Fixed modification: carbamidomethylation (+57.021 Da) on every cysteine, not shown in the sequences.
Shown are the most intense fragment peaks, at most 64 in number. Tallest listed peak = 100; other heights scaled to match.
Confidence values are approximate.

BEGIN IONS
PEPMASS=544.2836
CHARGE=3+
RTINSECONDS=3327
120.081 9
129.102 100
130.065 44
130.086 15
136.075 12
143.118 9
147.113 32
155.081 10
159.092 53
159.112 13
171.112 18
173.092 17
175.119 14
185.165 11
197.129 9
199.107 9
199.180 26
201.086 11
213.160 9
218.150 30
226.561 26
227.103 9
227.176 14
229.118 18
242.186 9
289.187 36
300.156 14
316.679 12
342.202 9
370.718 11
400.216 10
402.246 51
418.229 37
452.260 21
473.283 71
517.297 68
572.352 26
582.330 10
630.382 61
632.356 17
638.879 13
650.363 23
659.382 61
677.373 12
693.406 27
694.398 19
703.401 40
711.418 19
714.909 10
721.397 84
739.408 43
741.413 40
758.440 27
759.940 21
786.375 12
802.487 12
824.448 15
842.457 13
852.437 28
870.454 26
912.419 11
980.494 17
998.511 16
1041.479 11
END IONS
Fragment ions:
  175.119 y1 +R
  402.246 y4 +GIG
  473.283 y5 +A
  572.352 y6 +V
  659.382 y7 +S
  242.186 b2 +KI
  786.375 b7
  1041.479 b9-H2O
  159.092 immonium W
Ranking:
  KIPEGCTWSVAGIGR - secure
Chemical formula: C71H115N21O21S | Calculated mass: 1629.8297 Da | Precursor error: -0.5 ppm | Share of listed intensity explained: 20% | Backbone bonds with an ion: 7 of 14 | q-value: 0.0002 | Organism: Fervidobacterium pennivorans | Observed mass: 1629.829 Da | Order not fixed by the main ion series: K1-I2, P3-T7, G12-G14
Likely interfering peptide: EAIRPTAMQIVEAAK (3+), giving y1 147.113, b2 201.086, y2 218.150, y3 289.187, y4 418.229, y5 517.297, y6 630.382, b7 739.408, y7 758.440, b8 870.454, b9 998.511

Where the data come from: The biological material was derived from Fervidobacterium pennivorans DSM 9078. Conditions of this sample: strain: DSM 9078; genome: CP003260. Enzymatic digestion was performed using trypsin. Note that the instrument was Orbitrap Exploris 480.